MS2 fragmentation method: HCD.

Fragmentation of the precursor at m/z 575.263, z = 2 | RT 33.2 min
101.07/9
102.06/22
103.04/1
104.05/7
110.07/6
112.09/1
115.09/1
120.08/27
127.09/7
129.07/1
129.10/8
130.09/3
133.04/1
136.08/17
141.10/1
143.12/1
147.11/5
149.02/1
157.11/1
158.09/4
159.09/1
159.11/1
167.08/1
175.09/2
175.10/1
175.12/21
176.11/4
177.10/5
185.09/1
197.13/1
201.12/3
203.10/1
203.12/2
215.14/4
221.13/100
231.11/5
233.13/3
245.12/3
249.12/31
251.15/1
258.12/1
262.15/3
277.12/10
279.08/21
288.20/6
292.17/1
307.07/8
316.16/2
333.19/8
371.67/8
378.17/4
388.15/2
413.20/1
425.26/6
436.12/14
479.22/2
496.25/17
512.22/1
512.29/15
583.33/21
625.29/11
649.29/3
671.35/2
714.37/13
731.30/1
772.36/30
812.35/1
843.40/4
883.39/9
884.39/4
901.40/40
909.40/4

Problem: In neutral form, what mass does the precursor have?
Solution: 1148.511 Da, where the mass equals 2 times (m/z − 1.00728).

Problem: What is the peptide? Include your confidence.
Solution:
- TFEFEYASR: 0.99

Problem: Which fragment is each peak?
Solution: [(102.06, "E immonium"), (112.09, "R-NH3 immonium"), (120.08, "F immonium"), (136.08, "Y immonium"), (157.11, "y1-H2O"), (158.09, "y1-NH3"), (175.12, "y1"), (221.13, "a2"), (231.11, "b2-H2O"), (245.12, "y2-NH3"), (249.12, "b2"), (262.15, "y2"), (277.12, "int. FE"), (316.16, "y3-NH3"), (333.19, "y3"), (378.17, "b3"), (479.22, "y4-NH3"), (496.25, "y4"), (625.29, "y5"), (772.36, "y6"), (883.39, "y7-H2O"), (901.40, "y7")]

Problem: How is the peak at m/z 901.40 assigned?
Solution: The annotation at m/z 901.40 is y7, which stands for the last 7 residues (EFEYASR), charge 1+.

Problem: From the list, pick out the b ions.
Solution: b2 and b3.